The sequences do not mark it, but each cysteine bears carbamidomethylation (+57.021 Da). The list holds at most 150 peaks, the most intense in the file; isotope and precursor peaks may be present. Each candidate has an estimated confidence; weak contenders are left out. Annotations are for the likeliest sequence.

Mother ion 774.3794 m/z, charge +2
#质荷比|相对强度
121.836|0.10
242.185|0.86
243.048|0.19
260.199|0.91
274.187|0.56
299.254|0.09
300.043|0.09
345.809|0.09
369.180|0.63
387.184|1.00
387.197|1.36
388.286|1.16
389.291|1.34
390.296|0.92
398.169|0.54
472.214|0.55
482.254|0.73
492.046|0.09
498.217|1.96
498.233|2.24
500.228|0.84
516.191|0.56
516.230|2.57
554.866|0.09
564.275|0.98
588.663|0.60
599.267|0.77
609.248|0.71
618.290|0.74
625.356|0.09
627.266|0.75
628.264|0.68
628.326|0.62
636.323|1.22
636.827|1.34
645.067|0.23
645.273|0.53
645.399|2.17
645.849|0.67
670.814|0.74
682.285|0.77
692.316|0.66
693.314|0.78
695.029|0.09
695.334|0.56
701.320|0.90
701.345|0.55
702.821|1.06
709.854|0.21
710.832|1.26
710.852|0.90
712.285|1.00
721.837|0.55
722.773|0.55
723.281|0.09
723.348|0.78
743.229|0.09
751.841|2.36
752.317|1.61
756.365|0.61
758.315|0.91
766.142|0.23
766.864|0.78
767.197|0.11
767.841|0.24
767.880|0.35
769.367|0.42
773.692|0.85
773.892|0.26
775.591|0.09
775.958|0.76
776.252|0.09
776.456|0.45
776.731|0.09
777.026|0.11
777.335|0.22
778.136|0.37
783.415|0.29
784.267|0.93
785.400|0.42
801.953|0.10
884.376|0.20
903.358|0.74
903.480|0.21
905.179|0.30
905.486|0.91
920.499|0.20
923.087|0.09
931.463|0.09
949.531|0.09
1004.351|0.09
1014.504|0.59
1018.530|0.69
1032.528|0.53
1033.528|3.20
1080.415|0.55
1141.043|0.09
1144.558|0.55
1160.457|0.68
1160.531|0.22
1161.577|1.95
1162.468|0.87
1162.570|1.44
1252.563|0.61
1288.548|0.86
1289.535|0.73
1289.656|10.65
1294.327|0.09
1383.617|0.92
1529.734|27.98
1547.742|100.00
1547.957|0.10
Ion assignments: y2 (260.199), y3 (388.286), y5 (645.399), y7 (903.480), y8 (1032.528), y9 (1161.577), y10 (1289.656), y11^2 (709.854), b3 (387.184), b4 (516.230), b5 (645.273), b7 (903.358), b9 (1160.457), b10 (1288.548), b11^2 (701.320), y2-H2O (242.185), y8-H2O (1014.504), y9-NH3 (1144.558), y10-H2O^2 (636.323), y10-NH3^2 (636.827), y11-NH3^2 (701.345), b3-H2O (369.180), b4-H2O (498.217), b5-H2O (627.266), b11-H2O (1383.617), b11-H2O^2 (692.316), parent (1547.742)
Ranking:
1. EEKEEEEQEKLK: strong
Modified residues: none; Molecular formula: C64H106N16O28; Calculated mass: 1546.7362 Da; Precursor error: +5.2 ppm; Bond coverage: 9 of 11; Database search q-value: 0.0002; Species: Mus musculus; Precursor neutral mass: 1546.744 Da

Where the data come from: Taxon: Mus musculus. Recorded for this sample: material: bone marrow myeloma cells; treatment: immunoprecipitation with anti-YBX1 antibody; extract: YBX1 immunoprecipitate, in-gel trypsin digest. The peptides come from proteins digested with trypsin. How were the spectra acquired? On Q Exactive HF, using CID.